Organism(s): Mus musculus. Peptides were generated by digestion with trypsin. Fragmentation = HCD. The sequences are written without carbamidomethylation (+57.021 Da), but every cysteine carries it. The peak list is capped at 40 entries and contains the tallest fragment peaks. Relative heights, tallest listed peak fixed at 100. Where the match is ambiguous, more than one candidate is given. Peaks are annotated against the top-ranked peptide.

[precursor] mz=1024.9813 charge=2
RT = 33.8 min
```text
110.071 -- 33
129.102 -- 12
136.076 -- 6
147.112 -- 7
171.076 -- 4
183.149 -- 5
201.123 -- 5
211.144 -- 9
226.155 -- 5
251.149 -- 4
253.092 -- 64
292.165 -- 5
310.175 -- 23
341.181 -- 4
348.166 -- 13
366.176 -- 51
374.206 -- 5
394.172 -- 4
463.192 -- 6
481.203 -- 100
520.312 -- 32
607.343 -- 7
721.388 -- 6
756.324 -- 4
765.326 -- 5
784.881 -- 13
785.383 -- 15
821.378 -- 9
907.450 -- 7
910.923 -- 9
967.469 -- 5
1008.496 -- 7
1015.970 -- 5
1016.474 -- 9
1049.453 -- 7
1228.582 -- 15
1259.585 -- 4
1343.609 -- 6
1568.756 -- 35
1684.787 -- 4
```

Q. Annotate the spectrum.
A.
mz,ion
481.203,b4
253.092,internal-HD
366.176,b3
1568.756,y14
110.071,imm. H
520.312,y4
310.175,y2
1228.582,y11
785.383,y14^2+ iso1
348.166,b3-H2O
784.881,y14^2+
129.102,y1-H2O
1016.474,precursor-NH3^2+
211.144,internal-PL
910.923,y16^2+
821.378,b7
607.343,y5
147.112,y1
1008.496,y9
907.450,y8
1343.609,y12
463.192,b4-H2O
721.388,y6
136.076,imm. Y
967.469,y17^2+
226.155,internal-PK
183.149,internal-PL-CO
292.165,y2-H2O
765.326,b14^2+
201.123,a2
1015.970,precursor-H2O^2+
374.206,internal-PLY
251.149,internal-LH
756.324,b14-H2O^2+
341.181,internal-DPK

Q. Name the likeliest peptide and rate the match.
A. DLHDPKDGYTGENSPLYK
Estimated confidence: near certain

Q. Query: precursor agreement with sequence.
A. The theoretical m/z is 1024.9816, which gives an error of -0.3 ppm.

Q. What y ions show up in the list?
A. y1, y2, y4, y5, y6, y8, y9, y11, y12, y14, y16 and y17.